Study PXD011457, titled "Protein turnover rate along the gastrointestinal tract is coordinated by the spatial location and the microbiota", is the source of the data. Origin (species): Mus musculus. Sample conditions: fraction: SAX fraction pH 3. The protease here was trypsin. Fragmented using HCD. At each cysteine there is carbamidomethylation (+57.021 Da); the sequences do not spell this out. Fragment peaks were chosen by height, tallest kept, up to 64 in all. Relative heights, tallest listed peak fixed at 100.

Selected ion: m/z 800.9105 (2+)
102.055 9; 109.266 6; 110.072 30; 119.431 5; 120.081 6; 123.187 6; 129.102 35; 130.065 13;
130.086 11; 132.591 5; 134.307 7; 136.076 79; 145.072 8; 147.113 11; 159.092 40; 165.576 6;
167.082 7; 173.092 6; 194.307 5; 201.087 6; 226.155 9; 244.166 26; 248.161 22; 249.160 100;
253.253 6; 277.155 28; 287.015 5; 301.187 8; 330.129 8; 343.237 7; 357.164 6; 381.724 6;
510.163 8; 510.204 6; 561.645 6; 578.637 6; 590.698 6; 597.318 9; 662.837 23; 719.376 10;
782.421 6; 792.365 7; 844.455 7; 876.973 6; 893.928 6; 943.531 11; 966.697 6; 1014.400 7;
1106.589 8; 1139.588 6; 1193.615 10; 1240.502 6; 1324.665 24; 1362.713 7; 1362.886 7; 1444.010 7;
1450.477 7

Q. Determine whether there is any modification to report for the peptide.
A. No.

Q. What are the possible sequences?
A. YIMSYVSRVSGGGPK (99%)

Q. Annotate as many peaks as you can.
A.
m/z 249.160: a_2
m/z 136.076: Imm-Y
m/z 129.102: y_1-H2O
m/z 277.155: b_2
m/z 244.166: y_2
m/z 1324.665: y_13
m/z 662.837: y_13++
m/z 130.086: y_1-NH3
m/z 943.531: y_10
m/z 147.113: y_1
m/z 719.376: y_14++
m/z 1193.615: y_12
m/z 226.155: y_2-H2O
m/z 597.318: y_12++
m/z 301.187: y_3
m/z 1106.589: y_11
m/z 844.455: y_9